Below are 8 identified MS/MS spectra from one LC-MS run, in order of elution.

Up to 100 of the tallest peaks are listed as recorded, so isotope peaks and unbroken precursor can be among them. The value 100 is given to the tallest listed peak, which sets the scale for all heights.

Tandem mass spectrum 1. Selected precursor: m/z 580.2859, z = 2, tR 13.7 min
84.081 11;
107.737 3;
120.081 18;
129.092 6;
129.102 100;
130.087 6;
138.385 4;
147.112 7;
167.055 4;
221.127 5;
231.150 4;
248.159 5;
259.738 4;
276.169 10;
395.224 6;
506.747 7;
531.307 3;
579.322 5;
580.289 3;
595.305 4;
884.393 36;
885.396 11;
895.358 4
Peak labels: 84.081 (immonium K-NH3) | 120.081 (immonium F) | 129.102 (y1-H2O+) | 130.087 (y1-NH3+) | 147.112 (y1+) | 248.159 (y2+) | 276.169 (b2+) | 395.224 (y3+) | 506.747 (y9++) | 595.305 (y5+) | 884.393 (y8+) | 885.396 (y8+ iso1)
Hits:
1) FKSSDEAFTK, 99%
Precursor mass error: +1.3 ppm
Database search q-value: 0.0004
Species: Aspergillus brasiliensis

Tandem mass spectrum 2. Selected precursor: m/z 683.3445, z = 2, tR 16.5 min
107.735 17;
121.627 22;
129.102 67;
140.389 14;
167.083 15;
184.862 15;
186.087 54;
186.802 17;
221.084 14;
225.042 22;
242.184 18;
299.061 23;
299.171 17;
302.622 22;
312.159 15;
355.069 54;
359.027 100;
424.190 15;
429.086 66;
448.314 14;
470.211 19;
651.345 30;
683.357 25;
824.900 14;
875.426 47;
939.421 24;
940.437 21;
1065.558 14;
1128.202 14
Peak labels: 129.102 (y1-H2O+) | 186.087 (b2+) | 299.171 (b3+) | 470.211 (y8++) | 651.345 (precursor-CH4SO++) | 875.426 (y8-CH4SO+) | 939.421 (y8+)
Hits:
1) ANLKPM[+15.9949]DSFAQK, 90%
Precursor mass error: -1.0 ppm
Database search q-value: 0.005
Species: Aspergillus brasiliensis

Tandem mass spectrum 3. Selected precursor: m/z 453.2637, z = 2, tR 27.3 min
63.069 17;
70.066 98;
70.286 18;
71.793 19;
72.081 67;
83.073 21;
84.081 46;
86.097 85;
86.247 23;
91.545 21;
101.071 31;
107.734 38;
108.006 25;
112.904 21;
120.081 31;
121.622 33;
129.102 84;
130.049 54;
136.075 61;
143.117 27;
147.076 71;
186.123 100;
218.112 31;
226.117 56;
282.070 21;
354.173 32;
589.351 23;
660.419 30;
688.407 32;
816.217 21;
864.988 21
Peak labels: 72.081 (immonium V) | 86.097 (immonium L/I) | 101.071 (immonium Q) | 130.049 (y1-NH3+) | 136.075 (immonium Y) | 147.076 (y1+) | 218.112 (y2+) | 589.351 (b5+) | 660.419 (a6+) | 688.407 (b6+)
Hits:
1) YRGVLVAQ, 90%
Precursor mass error: -0.2 ppm
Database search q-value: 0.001
Species: Aspergillus brasiliensis

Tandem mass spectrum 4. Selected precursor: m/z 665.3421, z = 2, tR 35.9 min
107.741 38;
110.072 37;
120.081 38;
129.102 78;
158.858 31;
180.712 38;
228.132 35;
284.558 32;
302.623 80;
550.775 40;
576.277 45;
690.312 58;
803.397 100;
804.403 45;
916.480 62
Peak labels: 228.132 (GGL internal) | 576.277 (y5+) | 690.312 (y6+) | 803.397 (y7+) | 804.403 (y7+ iso1) | 916.480 (y8+)
Hits:
1) GEGGLLLNSEGQR, 90%
Precursor mass error: +0.9 ppm
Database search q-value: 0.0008
Species: Aspergillus brasiliensis

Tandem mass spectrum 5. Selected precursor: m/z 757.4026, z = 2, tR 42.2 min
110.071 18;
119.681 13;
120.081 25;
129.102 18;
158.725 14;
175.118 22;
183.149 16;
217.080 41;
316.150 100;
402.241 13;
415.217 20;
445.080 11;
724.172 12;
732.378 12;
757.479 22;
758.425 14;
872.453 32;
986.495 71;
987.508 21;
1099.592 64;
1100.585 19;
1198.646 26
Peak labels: 175.118 (y1+) | 217.080 (b2+) | 316.150 (b3+) | 402.241 (y3+) | 415.217 (b4+) | 872.453 (y7+) | 986.495 (y8+) | 1099.592 (y9+) | 1198.646 (y10+)
Hits:
1) TDVVINNNLEVQR, 99%
Precursor mass error: +0.7 ppm
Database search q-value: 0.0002
Species: Aspergillus brasiliensis

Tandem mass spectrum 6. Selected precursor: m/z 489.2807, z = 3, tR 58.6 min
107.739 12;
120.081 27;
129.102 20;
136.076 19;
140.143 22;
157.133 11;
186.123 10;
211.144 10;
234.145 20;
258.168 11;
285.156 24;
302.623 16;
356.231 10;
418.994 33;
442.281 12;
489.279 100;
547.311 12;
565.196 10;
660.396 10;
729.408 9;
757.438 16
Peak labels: 129.102 (y1-H2O+) | 234.145 (y2+) | 285.156 (b3+) | 489.279 (precursor+++) | 547.311 (y5+) | 660.396 (y6+) | 757.438 (y7+)
Hits:
1) VANVPEVPLVVDSK, 90%
Precursor mass error: +1.0 ppm
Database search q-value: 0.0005
Species: Aspergillus brasiliensis

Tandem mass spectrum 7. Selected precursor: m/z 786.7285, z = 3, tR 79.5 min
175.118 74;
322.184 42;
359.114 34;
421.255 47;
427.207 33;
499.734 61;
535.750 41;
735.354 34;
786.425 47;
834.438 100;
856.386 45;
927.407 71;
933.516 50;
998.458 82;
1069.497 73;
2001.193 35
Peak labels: 175.118 (y1+) | 322.184 (y2+) | 421.255 (y3+) | 499.734 (b9++) | 834.438 (y7+) | 856.386 (b7+) | 933.516 (y8+) | 998.458 (b9+) | 1069.497 (b10+)
Hits:
1) M[+15.9949]ISHEELAAALDQVNDAIVFR, 90%
Precursor mass error: -2.1 ppm
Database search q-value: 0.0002
Species: Aspergillus brasiliensis

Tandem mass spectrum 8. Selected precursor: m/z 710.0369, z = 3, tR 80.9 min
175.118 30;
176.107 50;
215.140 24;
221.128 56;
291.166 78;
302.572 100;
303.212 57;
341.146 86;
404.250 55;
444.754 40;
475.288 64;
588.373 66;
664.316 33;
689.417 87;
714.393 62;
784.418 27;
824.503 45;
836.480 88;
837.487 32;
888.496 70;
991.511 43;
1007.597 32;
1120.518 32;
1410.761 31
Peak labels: 291.166 (y3+) | 404.250 (y4+) | 475.288 (y5+) | 588.373 (y6+) | 689.417 (y7+) | 836.480 (y8+) | 837.487 (y8+ iso1)
Hits:
1) ASTQNLAYSDAGLFTIALSGK, 90%
Precursor mass error: +1.9 ppm
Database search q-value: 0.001
Species: Aspergillus brasiliensis

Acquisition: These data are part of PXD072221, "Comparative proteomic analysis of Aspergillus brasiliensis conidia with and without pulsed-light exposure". The sample derives from Aspergillus brasiliensis CBS 101740. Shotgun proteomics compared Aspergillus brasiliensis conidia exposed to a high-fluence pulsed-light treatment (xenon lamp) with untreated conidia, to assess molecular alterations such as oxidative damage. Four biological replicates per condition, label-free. The sample: strain: CBS 101740; material: conidia; treatment: pulsed light; dose: 1.24 J/cm2. Protease: trypsin. The instrument was Q Exactive HF.